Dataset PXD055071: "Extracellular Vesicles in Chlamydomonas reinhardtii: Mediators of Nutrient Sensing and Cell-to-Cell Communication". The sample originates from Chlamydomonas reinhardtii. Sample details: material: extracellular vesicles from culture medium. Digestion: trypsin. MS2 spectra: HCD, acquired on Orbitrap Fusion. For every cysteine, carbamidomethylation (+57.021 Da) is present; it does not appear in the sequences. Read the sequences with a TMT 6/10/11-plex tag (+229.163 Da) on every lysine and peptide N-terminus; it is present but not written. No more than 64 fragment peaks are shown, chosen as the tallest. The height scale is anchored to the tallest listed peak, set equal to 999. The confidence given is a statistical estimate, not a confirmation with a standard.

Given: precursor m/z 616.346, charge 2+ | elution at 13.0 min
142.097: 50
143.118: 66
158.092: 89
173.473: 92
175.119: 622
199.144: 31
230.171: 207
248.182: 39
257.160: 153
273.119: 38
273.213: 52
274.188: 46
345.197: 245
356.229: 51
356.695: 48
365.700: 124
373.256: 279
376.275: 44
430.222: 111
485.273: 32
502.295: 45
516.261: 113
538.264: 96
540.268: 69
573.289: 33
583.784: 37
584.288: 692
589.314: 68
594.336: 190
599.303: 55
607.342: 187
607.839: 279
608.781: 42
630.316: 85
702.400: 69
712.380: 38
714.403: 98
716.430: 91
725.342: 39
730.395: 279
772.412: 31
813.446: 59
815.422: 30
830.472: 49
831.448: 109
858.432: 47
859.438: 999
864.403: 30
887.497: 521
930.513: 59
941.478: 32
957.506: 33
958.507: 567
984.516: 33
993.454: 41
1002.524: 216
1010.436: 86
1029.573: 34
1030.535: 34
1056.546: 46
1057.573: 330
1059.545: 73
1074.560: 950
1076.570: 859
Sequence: N[Deamidated]GNTIEVVR
Match probability: 0.99
PTMs: deamidation on N1
Calculated mass: 1230.6771 Da
Bond coverage: 7 of 8
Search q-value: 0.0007
Observed mass: 1230.677 Da
Order not fixed by the main ion series: T4-I5
Fragment ions: b6 (859.438); y1 (175.119); b7 (958.507); y8 (887.497); b8 (1057.573); p-NH3²⁺ (607.839); y3 (373.256); b5 (730.395); b1 (345.197); cleaved tag (230.171); p-H2O²⁺ (607.342); y2-NH3 (257.160); b3 (516.261); y6 (716.430); y1-NH3 (158.092); a5 (702.400); a7 (930.513); y7-NH3 (813.446); b4-H2O (599.303); y3-NH3 (356.229); y7 (830.472); y2 (274.188); y4 (502.295); b5-H2O (712.380); internal-GNT (273.119); a8 (1029.573); b7-NH3 (941.478); y4-NH3 (485.273); internal-VV (199.144)